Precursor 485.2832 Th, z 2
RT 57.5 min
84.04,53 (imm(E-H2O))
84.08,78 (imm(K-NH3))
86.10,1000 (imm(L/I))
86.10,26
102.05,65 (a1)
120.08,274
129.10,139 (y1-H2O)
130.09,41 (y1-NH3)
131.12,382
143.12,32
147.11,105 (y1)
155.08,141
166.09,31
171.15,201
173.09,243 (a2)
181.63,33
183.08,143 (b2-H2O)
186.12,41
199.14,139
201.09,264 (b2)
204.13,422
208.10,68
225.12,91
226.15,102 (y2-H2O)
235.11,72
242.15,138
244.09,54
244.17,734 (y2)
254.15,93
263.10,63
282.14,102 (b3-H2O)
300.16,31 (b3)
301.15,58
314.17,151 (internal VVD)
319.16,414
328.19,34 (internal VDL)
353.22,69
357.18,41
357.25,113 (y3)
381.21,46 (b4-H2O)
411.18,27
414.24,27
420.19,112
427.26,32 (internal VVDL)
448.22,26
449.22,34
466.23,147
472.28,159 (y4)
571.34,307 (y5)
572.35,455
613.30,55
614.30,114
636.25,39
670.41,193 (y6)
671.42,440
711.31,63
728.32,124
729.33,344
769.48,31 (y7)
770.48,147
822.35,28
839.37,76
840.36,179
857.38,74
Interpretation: EAVVVDLPK (0.99)
Formula: C44H76N10O14
Calculated monoisotopic mass: 968.5542 Da
Explained intensity: 44%
Backbone bonds with an ion: 7 of 8
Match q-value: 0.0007
Measured neutral mass: 968.552 Da
Specificity: one end was not made by the enzyme

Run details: Origin (species): Arabidopsis thaliana. Recorded for this sample: genotype: DCS2 overexpression (YFP tag); treatment: immunoprecipitation bait DCS2 (YFP tag). Cleaved with trypsin. The peptide ions were fragmented by HCD; the mass spectrometer was Orbitrap Fusion.